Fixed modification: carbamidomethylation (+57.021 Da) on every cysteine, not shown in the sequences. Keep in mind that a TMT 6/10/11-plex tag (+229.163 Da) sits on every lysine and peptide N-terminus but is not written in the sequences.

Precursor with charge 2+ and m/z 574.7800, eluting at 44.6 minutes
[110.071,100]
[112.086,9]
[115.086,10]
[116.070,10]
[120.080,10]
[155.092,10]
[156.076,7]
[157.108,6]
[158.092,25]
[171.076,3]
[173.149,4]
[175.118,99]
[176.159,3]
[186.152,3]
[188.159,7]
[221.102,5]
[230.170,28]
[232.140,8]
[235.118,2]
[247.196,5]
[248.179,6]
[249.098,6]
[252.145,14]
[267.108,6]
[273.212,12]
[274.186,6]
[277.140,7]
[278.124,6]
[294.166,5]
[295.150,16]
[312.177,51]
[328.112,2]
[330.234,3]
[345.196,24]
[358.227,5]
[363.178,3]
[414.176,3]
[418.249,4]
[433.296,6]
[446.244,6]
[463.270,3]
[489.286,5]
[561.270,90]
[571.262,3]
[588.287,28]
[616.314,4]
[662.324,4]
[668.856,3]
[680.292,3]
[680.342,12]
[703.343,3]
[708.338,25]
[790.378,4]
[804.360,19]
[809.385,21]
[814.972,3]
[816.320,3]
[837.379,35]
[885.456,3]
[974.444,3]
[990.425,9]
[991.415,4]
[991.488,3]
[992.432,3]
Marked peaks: 175.118 -> y1 +R; 312.177 -> y2 +H; 588.287 -> y4 +FE; 804.360 -> y6 +TD; 345.196 -> b1 +D; 446.244 -> b2 +T; 561.270 -> b3 +D; 708.338 -> b4 +F; 837.379 -> b5 +E; 974.444 -> b6 +H; 157.108 -> y1-H2O; 158.092 -> y1-NH3; 294.166 -> y2-H2O; 295.150 -> y2-NH3; 571.262 -> y4-NH3; 418.249 -> a2; 680.342 -> a4; 809.385 -> a5; 249.098 -> int(EH-H2O); 267.108 -> int(EH); 414.176 -> int(FEH); 110.071 -> immonium H; 112.086 -> immonium R-NH3; 120.080 -> immonium F; 230.170 -> cleaved tag
Sequences that fit:
* DTDFEHR [confident]
Mods: only the fixed ones; Elemental formula: C46[13C]4H74N13[15N]O17; Theoretical neutral mass: 1147.5461 Da; Precursor error: -0.6 ppm; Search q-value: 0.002; From protein: ATP-dependent 6-phosphofructokinase, liver type (PFKL, P17858); Neutral mass: 1147.545 Da; Residues whose order the peaks leave open: none

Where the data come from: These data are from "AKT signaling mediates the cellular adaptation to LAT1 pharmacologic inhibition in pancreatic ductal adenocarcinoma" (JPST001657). The sample was obtained from Homo sapiens. Proteins were subjected to digestion with trypsin. Mass spectrometer used: Q Exactive.